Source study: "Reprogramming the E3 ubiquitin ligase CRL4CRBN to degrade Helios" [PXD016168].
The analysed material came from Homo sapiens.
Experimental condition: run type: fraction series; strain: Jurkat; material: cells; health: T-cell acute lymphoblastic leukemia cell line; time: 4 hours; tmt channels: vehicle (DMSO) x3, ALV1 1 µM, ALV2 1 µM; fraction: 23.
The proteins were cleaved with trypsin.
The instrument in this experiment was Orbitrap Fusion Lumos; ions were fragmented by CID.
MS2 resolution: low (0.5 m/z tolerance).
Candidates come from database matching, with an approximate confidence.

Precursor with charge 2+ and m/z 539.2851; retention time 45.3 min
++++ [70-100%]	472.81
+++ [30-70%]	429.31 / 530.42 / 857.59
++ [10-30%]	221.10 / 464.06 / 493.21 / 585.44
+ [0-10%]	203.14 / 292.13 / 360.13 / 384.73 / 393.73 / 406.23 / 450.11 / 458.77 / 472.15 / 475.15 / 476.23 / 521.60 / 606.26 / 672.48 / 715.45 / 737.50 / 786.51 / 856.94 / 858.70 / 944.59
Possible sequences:
1. [TMT6plex]-ELISNASD (prob. 0.99)
Elemental formula: C42[13C]4H77N10[15N]O18
Theoretical neutral mass: 1076.5553 Da
Error: +0.4 ppm
Share of listed intensity explained: 49%
Cleavages seen: 5 of 7
Specificity: one end was not made by the enzyme
Fragment ions:
221.10 y2
292.13 y3
406.23 y4
493.21 y5
585.44 b3
672.48 b4
786.51 b5
857.59 b6
944.59 b7
530.42 p-H2O++
858.70 b6 iso1